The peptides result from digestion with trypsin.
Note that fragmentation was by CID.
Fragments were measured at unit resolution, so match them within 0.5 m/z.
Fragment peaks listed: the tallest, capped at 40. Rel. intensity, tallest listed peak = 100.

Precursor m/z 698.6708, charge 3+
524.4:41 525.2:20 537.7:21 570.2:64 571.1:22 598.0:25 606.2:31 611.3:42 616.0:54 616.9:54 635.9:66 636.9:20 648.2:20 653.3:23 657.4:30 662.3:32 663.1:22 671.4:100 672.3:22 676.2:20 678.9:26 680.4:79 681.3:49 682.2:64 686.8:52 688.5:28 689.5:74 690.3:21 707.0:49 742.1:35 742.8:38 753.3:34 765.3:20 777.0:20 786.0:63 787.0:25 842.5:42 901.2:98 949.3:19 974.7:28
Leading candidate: NPGSDIAAEAAAAMAAASMVFK (tentative, 60%); else none of these (tentative, 40%)
Marked peaks: y(4) 524.4, y(5) 611.3, y(6) 682.2, y(7) 753.3, b(13)++ 570.2, b(14)++ 635.9, b(15)++ 671.4, b(16)++ 707.0, b(17)++ 742.8, b(18)++ 786.0, b(20)++ 901.2, b(21)++ 974.7, b(18)-H2O++ 777.0